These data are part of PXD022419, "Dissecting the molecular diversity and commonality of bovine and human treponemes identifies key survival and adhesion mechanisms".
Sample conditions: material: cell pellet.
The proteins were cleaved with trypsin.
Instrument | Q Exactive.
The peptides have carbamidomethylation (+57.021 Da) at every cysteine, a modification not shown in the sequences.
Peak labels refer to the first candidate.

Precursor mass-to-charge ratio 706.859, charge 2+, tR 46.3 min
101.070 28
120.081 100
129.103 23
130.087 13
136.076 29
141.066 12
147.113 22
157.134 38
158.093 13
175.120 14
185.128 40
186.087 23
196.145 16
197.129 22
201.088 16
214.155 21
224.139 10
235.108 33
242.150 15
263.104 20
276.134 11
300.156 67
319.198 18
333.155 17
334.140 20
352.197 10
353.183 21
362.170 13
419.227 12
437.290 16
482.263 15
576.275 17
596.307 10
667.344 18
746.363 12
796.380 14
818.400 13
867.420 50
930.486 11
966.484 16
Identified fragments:
y1 +K: 147.11
y3 +TA: 319.20
y4 +Y: 482.26
y5 +N: 596.31
y6 +A: 667.34
y7 +E: 796.38
y8 +A: 867.42
y9 +V: 966.48
b2 +IA: 185.13
b3 +D: 300.16
b7: 746.36
y1-H2O: 129.10
y1-NH3: 130.09
a2: 157.13
AN-CO internal: 158.09
AN internal: 186.09
AE internal: 201.09
DF-CO internal: 235.11
DF internal: 263.10
ADF internal: 334.14
DFV internal: 362.17
immonium F: 120.08
immonium Y: 136.08
Possible peptides:
1. IADFVAEANYTAK | confident, 99%
Modifications: none | Calculated mass: 1411.6983 Da | Matched intensity: 70% | Bond coverage: 10 of 12 | Measured neutral mass: 1411.703 Da